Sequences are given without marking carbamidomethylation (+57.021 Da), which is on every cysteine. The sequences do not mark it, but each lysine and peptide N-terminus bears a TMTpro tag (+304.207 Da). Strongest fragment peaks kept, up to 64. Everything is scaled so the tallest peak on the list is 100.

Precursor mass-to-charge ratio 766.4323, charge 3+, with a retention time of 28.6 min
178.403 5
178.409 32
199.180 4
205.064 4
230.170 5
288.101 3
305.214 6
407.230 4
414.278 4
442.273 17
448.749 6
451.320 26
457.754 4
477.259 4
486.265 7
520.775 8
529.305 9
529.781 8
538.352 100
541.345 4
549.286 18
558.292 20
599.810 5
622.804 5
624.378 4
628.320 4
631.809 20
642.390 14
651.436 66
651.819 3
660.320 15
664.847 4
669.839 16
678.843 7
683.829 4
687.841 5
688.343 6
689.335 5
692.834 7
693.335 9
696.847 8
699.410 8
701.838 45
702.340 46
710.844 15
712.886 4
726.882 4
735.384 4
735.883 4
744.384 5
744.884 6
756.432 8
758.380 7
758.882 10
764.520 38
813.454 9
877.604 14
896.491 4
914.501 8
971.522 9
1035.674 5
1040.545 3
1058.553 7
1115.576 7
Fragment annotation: {"y1": 451.320, "y2": 538.352, "y3": 651.436, "y4": 764.520, "y5": 877.604, "y7": 1035.674, "b1": 442.273, "b2": 529.305, "b3": 642.390, "b4": 699.410, "b5": 756.432, "b6": 813.454, "b6(2+)": 407.230, "b7": 914.501, "b7(2+)": 457.754, "b8": 971.522, "b8(2+)": 486.265, "b9": 1058.553, "b9(2+)": 529.781, "b10": 1115.576, "b10(2+)": 558.292, "b11(2+)": 631.809, "b12(2+)": 660.320, "b13(2+)": 710.844, "b3-H2O": 624.378, "b7-H2O": 896.491, "b7-H2O(2+)": 448.749, "b8-H2O(2+)": 477.259, "b9-H2O": 1040.545, "b9-H2O(2+)": 520.775, "b10-H2O(2+)": 549.286, "b11-H2O(2+)": 622.804, "b13-H2O(2+)": 701.838, "b14-H2O(2+)": 758.380, "a1": 414.278, "internal GM(+15.99)": 205.064, "intact tag": 305.214, "b13-H2O(2+) M+1": 702.340, "b14-H2O(2+) M+1": 758.882}
Top hit: HSLGGGTGSGM(+15.99)GTLLISK 50%; or HSLGGGTGSGM(+15.99)GTLLLSK 50%

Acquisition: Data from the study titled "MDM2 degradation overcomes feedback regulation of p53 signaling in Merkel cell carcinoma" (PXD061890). The sample comes from Homo sapiens. Digestion enzyme: trypsin. The instrument in this experiment was Orbitrap Fusion Lumos; ions were fragmented by HCD.